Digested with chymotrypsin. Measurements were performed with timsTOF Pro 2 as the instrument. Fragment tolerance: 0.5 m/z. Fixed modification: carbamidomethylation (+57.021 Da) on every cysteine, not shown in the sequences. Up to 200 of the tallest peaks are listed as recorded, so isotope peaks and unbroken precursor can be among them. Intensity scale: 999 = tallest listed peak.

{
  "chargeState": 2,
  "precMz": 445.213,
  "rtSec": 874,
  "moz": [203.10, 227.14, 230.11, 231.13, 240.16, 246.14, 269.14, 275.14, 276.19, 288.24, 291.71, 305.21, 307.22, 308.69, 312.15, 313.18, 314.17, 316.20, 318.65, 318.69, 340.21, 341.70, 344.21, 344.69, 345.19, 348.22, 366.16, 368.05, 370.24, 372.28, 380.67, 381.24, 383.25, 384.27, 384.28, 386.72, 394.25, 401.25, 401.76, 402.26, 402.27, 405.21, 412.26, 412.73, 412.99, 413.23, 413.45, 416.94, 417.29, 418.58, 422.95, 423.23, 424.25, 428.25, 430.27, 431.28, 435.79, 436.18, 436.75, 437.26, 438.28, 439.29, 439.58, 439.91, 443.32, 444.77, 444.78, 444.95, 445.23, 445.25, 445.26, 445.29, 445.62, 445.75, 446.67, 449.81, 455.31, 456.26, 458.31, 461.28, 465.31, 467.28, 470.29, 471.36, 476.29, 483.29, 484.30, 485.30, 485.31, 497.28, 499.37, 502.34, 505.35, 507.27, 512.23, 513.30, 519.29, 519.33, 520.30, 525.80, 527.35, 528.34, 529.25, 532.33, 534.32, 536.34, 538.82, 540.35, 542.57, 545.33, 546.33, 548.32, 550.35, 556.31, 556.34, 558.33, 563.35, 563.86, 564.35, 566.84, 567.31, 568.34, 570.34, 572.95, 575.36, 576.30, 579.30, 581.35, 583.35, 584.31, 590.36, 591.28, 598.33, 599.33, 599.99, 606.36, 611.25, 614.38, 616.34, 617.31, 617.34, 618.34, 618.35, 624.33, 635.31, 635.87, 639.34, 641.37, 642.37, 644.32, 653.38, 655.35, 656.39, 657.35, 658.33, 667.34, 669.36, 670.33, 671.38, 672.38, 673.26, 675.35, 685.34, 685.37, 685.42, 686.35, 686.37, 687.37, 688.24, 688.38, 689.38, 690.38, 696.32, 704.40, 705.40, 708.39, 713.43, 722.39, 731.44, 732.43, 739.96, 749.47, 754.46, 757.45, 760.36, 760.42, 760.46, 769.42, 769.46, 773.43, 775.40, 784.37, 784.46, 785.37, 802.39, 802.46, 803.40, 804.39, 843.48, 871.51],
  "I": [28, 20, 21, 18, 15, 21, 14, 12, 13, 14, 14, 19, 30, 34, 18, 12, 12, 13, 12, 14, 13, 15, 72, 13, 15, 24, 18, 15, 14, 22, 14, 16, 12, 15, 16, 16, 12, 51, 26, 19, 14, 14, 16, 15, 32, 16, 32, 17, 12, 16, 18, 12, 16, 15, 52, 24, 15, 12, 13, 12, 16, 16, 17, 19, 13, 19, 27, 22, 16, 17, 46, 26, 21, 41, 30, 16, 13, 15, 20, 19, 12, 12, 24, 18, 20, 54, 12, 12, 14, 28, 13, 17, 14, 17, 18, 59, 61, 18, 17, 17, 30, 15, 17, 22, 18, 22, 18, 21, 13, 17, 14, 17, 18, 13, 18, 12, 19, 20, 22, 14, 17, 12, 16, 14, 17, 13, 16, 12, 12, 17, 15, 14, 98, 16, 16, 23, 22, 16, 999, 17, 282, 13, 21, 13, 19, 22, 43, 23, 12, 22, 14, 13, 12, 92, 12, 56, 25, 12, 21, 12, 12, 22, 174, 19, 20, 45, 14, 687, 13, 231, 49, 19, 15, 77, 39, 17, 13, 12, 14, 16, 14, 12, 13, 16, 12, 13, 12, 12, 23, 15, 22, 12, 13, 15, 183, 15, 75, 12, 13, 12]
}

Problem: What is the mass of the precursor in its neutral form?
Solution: Take the m/z, subtract 1.00728, multiply what remains by 2, and you get 888.411 Da.

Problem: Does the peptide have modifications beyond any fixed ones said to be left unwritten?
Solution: The answer is no.

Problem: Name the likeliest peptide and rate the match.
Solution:
  SDAPRGTW: almost certain, 99%

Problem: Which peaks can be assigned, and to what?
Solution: y4 at 519.29, y5 at 616.34, y6 at 687.37, y7 at 802.39, b2 at 203.10, b5 at 527.35, b7 at 685.34, y5-H2O at 598.33, y6-H2O at 669.36, b7-H2O at 667.34, a3 at 246.14, a7 at 657.35, y5-H2O M+1 at 599.33, y5 M+1 at 617.31, y6-H2O M+1 at 670.33, y6 M+1 at 688.24

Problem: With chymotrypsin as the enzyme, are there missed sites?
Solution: There are none.

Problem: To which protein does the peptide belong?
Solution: Polyglutamine-binding protein 1 (PQBP1, O60828), residues 210 to 217.

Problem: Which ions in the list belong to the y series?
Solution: y4, y5, y6 and y7.